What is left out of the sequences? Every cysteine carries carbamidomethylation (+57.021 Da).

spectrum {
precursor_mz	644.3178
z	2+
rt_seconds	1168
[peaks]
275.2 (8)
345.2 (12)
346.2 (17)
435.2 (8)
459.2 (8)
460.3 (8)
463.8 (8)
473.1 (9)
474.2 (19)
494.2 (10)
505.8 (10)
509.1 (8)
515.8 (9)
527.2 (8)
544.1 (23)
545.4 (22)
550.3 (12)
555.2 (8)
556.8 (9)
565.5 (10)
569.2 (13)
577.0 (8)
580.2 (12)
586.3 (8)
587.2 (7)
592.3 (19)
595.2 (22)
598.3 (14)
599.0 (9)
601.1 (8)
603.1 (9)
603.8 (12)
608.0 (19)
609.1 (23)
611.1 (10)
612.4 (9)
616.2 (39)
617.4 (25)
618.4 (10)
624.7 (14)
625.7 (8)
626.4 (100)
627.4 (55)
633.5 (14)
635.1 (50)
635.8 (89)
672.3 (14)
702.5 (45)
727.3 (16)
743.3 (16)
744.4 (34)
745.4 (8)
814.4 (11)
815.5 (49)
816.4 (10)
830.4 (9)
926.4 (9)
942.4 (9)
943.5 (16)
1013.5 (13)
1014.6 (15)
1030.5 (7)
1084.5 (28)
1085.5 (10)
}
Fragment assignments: 275.2 is y3 | 346.2 is y4 | 474.2 is y5 | 616.2 is y7 | 744.4 is y8 | 815.5 is y9 | 943.5 is y10 | 1014.6 is y11 | 565.5 is y12^2 | 345.2 is b4 | 473.1 is b5 | 544.1 is b6 | 672.3 is b7 | 743.3 is b8 | 814.4 is b9 | 942.4 is b10 | 1013.5 is b11 | 1084.5 is b12 | 926.4 is y10-17 | 527.2 is b6-17 | 635.1 is precursor-18^2 | 745.4 is y8 M+1 | 816.4 is y9 M+1 | 1085.5 is b12 M+1
Assignment: ASDAQAQAAQAAGK [99%]
PTMs: none | Monoisotopic mass: 1286.6215 Da | Mass error: -0.3 ppm | Bond coverage: 11 of 13

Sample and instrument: Digestion: trypsin. Peptides were fragmented with CID. Low-resolution MS/MS; allow 0.5 m/z on fragment masses.